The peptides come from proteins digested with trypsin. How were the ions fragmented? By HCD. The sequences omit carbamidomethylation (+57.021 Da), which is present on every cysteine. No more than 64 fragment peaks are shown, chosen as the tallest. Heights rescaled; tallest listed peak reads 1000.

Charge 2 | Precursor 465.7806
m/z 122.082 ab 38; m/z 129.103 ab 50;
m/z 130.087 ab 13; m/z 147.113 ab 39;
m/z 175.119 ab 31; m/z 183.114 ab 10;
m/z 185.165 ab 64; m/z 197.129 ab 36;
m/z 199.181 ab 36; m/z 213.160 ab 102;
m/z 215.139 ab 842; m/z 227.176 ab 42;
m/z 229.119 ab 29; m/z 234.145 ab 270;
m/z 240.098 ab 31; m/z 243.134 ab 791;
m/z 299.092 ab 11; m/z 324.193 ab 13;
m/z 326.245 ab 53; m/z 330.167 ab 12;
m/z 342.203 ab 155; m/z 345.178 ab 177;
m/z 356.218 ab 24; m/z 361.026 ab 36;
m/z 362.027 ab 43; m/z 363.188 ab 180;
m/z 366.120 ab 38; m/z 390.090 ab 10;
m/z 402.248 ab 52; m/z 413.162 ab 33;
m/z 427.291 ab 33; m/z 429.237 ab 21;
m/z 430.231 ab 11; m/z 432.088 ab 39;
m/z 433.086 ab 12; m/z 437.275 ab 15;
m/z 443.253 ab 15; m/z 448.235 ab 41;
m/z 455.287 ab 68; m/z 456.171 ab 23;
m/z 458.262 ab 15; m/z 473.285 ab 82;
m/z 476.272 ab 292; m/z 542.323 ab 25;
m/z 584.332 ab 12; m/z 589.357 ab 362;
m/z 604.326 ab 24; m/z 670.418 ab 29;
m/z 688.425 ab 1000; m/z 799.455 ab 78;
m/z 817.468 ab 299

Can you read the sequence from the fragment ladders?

Since the precursor at m/z 465.7806 has charge 2+, its neutral mass is 929.547 Da.

The y series is read from the C-terminus and starts from water plus a proton (19.018):
y1 147.113: +128.095 = K
y2 234.145: +87.032 = S
y3 363.188: +129.043 = E
y4 476.272: +113.084 = L/I
y5 589.357: +113.085 = L/I
y6 688.425: +99.068 = V
y7 817.468: +129.043 = a gap consistent with E
Interval from the last y ion to the full peptide (MH+): 113.09 = L/I

From a start of one proton (1.007), the b ions read from the N-terminal end:
b2 243.134: +242.127 = a gap that could be E + L/I, or K + N
b3 342.203: +99.069 = V
b4 455.287: +113.084 = L/I

That gives L[129.043 Da]VLLESK; these steps do not settle the rest. I and L are not distinguished.

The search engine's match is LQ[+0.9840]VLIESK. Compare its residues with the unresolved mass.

Q[+0.9840] weighs 129.043, for the gap of 129.043.
Whole peptide: calculated 929.543 Da, measured 929.547.

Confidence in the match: secure, 99%
Fragment assignments:
- y1, 147.113
- y2, 234.145
- y3, 363.188
- y4, 476.272
- y5, 589.357
- y6, 688.425
- y7, 817.468
- b2, 243.134
- b3, 342.203
- b4, 455.287
- y1-H2O, 129.103
- y1-NH3, 130.087
- y3-H2O, 345.178
- y4-H2O, 458.262
- y6-H2O, 670.418
- y7-H2O, 799.455
- b3-H2O, 324.193
- b4-H2O, 437.275
- a2, 215.139
- a4, 427.291
- internal VL-CO, 185.165
- internal LI-CO, 199.181
- internal VL, 213.160
- internal LI, 227.176
- internal Q[+0.9840]V, 229.119
- internal VLI, 326.245
- internal IES, 330.167
- internal LIE, 356.218
- internal LIES, 443.253